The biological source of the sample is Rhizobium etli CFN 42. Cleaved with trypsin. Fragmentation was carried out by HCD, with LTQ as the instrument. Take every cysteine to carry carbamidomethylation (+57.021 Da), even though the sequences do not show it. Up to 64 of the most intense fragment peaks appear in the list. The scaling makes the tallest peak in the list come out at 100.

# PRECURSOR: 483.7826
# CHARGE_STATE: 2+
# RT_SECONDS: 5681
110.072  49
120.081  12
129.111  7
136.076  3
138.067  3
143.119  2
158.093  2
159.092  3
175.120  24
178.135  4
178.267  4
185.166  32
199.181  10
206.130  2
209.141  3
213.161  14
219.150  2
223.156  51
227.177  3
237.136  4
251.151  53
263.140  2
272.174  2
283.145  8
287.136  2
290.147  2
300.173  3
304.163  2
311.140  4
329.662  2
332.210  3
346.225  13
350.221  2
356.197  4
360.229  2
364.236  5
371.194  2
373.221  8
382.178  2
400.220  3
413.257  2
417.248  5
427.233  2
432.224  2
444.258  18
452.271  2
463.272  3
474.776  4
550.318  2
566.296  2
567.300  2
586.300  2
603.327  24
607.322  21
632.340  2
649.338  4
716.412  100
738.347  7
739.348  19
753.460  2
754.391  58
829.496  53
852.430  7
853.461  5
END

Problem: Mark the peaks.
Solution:
y1 +R 175.120
y2 +E 304.163
y3 +L 417.248
y4 +W 603.327
y5 +L 716.412
y6 +L 829.496
b2 +HL 251.151
b3 +L 364.236
b4 +W 550.318
y1-NH3 158.093
y2-NH3 287.136
y3-NH3 400.220
y4-NH3 586.300
b3-H2O 346.225
a2 223.156
parent-H2O²⁺ 474.776
int(LL-CO) 199.181
int(LL) 227.177
int(LW) 300.173
int(LLW) 413.257
Imm-H 110.072
Imm-W 159.092

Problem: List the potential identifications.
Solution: HLLWLER [0.99]

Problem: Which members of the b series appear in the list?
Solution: b2, b3 and b4.

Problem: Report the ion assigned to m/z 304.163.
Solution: What appears at m/z 304.163 is y2, namely the last 2 residues (ER), charge 1+.

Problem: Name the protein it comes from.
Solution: Protease II protein (ptrB, Q2KAV5), residues 348 to 354.

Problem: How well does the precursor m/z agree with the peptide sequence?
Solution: Theoretical m/z 483.7796; mass error +6.2 ppm.